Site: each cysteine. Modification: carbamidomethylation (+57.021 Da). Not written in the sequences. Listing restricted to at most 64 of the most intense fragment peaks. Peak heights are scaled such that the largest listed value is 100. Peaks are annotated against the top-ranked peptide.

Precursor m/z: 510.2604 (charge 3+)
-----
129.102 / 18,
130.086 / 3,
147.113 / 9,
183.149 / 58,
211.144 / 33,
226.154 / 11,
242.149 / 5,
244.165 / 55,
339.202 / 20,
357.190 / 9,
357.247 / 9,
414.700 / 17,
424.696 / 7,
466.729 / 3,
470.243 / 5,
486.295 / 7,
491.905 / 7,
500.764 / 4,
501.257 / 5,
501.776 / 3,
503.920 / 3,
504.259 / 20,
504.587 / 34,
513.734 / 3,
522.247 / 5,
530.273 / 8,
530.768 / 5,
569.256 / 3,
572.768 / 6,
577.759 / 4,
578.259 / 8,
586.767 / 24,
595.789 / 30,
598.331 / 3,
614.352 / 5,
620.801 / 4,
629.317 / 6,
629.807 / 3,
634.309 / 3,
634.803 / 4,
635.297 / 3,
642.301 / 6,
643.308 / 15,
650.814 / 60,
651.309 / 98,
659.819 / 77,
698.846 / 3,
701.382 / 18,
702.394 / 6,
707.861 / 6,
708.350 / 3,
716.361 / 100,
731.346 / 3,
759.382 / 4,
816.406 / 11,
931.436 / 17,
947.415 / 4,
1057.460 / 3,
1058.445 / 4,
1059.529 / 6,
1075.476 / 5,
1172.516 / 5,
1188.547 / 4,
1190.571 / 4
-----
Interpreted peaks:
| m/z | ion |
|---|---|
| 147.113 | y1 +K |
| 244.165 | y2 +P |
| 357.247 | y3 +L |
| 486.295 | y4 +E |
| 614.352 | y5 +Q |
| 701.382 | y6 +S |
| 816.406 | y7 +D |
| 931.436 | y8 +D |
| 1059.529 | y9 +K |
| 530.273 | y9++ |
| 1190.571 | y10 +M |
| 595.789 | y10++ |
| 659.819 | y11++ +Q |
| 716.361 | y12++ +L |
| 211.144 | b2 +PL |
| 339.202 | b3 +Q |
| 470.243 | b4 +M |
| 357.190 | b6++ +KD |
| 414.700 | b7++ +D |
| 522.247 | b9++ +SQ |
| 1172.516 | b10 +E |
| 586.767 | b10++ |
| 643.308 | b11++ +L |
| 129.102 | y1-H2O |
| 130.086 | y1-NH3 |
| 226.154 | y2-H2O |
| 650.814 | y11-H2O++ |
| 651.309 | y11-NH3++ |
| 513.734 | b9-NH3++ |
| 577.759 | b10-H2O++ |
| 634.309 | b11-H2O++ |
| 183.149 | a2 |
| 504.259 | p-H2O+++ |
| 504.587 | p-NH3+++ |
| 242.149 | internal-LQ |
Potential peptides: {"PLQMKDDSQELPK": "confident, 99%"}
Mods: none; Precursor error: -0.6 ppm; Measured neutral mass: 1527.759 Da

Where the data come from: Conditions of this sample: run type: standard. How were the ions fragmented? By HCD. Source: synthetic peptides.